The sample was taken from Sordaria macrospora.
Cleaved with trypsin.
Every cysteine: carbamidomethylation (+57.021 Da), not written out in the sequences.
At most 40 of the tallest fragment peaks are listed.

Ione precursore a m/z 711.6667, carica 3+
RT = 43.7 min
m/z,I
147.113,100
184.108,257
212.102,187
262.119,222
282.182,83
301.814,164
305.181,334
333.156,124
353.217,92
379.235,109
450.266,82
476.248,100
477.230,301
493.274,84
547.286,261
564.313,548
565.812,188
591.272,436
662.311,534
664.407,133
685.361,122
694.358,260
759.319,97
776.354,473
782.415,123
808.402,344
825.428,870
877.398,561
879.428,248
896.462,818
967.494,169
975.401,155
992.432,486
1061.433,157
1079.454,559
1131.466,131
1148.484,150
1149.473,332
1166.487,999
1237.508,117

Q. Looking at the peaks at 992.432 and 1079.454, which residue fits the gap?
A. Gap of 87.022 observed, consistent with residue mass 87.032 for serine (S).

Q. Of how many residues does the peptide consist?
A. Residues: 22.

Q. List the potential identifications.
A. NPPLAAFNAASSDTNANGDGTK
Conf.: very high, 99%

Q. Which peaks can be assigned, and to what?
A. 147.113 y1, 184.108 a2, 212.102 b2, 262.119 internal FN, 282.182 internal PLA, 305.181 y3, 333.156 internal AFN, 353.217 internal PLAA, 379.235 internal PPLA, 476.248 b5-NH3, 477.230 y5, 493.274 b5, 547.286 b6-NH3, 564.313 b6, 591.272 y6, 662.311 y7, 694.358 b7-NH3, 759.319 y8-NH3, 776.354 y8, 808.402 b8-NH3, 825.428 b8, 877.398 y9, 879.428 b9-NH3, 896.462 b9, 967.494 b10, 975.401 y10-NH3, 992.432 y10, 1061.433 y11-H2O, 1079.454 y11, 1148.484 y12-H2O, 1149.473 y12-NH3, 1166.487 y12

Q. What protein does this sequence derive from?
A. BTB domain-containing protein (SMACR_07310, A0A8S8ZHR1), residues 1769 to 1790.